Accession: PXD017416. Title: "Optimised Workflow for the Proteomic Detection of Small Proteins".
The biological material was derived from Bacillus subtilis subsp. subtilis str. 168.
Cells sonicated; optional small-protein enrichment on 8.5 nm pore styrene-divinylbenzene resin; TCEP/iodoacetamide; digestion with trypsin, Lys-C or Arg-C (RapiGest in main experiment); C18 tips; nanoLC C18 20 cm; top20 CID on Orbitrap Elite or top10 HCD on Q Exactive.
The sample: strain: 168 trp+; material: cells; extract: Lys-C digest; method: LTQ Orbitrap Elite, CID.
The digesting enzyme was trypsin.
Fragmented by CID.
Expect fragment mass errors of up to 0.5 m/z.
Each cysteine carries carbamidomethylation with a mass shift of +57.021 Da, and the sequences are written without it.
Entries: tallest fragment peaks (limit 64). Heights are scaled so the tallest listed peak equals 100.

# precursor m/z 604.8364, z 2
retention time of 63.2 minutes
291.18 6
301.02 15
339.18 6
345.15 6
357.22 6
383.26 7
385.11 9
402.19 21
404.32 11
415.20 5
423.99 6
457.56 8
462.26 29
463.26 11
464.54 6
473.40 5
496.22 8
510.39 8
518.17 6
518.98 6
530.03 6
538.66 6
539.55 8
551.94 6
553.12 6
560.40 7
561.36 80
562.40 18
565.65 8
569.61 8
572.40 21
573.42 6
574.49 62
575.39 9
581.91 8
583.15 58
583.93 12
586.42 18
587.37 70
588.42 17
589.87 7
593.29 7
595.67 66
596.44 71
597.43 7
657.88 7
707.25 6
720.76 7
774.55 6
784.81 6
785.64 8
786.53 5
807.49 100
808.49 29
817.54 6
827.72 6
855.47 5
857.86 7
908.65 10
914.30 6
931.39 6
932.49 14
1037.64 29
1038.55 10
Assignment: [Carbamyl]-QETPITLHVK [75%]
Observed mass: 1207.658 Da
Ion assignments:
- b2, 301.02
- y3, 383.26
- b3-17, 385.11
- b3, 402.19
- y7(2+), 404.32
- y4, 496.22
- y9-18(2+), 510.39
- precursor-18(2+), 595.67
- y7, 807.49
- y8, 908.65
- y9, 1037.64
- y9 13C, 1038.55